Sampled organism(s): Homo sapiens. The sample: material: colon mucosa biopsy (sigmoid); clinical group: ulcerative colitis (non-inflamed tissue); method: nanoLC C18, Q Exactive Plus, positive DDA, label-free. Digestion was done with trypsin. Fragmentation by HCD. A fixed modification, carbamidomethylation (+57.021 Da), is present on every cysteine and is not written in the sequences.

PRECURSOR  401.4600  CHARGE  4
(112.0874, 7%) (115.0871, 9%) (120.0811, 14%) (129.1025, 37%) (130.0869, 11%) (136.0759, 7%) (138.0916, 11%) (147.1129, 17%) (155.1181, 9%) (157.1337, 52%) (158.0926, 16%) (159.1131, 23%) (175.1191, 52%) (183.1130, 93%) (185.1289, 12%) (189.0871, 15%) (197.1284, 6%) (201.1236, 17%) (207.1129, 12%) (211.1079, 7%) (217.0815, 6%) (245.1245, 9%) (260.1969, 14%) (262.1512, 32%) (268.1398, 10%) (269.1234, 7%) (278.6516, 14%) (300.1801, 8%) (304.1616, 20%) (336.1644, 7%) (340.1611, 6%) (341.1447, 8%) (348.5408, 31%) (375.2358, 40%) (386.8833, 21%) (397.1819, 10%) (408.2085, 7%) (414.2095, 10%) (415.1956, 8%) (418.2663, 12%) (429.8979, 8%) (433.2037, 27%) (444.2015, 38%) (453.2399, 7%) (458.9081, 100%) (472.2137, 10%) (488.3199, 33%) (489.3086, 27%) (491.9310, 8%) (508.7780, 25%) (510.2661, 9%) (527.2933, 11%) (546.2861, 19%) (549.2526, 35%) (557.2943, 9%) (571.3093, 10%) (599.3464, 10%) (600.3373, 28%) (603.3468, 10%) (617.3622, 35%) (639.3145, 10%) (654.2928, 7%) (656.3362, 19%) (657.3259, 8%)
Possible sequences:
- EVSEDRRQDLLSR [firm]
Mods: none
Theoretical neutral mass: 1601.8121 Da
Error: -0.8 ppm
Bonds covered: 10 of 12
Protein: Epiplakin (EPPK1, P58107)
Neutral mass: 1601.811 Da
Order not fixed by the main ion series: R6-Q8
Marked peaks:
175.1191	y1
262.1512	y2
375.2358	y3
488.3199	y4
603.3468	y5
348.5408	y8+++
386.8833	y9+++
429.8979	y10+++
458.9081	y11+++
491.9310	y12+++
158.0926	y1-NH3
245.1245	y2-NH3
571.3093	y9-NH3++
211.1079	b2-H2O
549.2526	b9-H2O++
201.1236	a2
112.0874	imm(R-NH3)